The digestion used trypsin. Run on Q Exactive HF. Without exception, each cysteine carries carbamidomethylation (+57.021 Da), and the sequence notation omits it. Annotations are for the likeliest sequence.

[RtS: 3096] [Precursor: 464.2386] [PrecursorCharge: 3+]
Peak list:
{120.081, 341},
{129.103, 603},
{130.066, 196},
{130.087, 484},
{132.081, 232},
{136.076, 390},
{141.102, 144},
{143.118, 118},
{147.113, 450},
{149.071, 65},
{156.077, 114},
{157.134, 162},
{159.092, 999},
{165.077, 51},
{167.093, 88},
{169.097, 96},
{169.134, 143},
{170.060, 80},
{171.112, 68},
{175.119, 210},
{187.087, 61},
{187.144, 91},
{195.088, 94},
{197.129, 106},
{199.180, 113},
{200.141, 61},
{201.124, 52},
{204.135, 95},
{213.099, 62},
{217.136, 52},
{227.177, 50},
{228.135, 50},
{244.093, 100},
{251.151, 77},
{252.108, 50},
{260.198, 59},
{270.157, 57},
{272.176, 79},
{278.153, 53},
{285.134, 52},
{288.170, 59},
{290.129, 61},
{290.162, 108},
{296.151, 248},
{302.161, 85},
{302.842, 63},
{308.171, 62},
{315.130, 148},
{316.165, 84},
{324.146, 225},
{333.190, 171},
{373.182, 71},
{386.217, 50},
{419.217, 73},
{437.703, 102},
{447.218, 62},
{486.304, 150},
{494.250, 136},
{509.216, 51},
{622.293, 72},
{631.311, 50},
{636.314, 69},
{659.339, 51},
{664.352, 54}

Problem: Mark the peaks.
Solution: y1-H2O 129.10, y1-NH3 130.09, y1 147.11, immonium W 159.09, a2 296.15, internal-LGH 308.17, internal-NEA 315.13, b5 2+ 316.17, b2 324.15, y2 333.19, b6 2+ 373.18, b3-H2O 419.22, b7 2+ 437.70, b4 494.25, b5 631.31

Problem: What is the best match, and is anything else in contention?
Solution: HWLGHNEALWK [firm]

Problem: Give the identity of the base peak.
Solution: m/z 159.092: immonium W, the immonium ion of tryptophan.

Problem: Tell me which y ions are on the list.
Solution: y1 and y2.

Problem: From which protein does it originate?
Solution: Ribosomal RNA large subunit methyltransferase K/L (rlmL, B4EVC6, Proteus mirabilis), residues 227 to 237.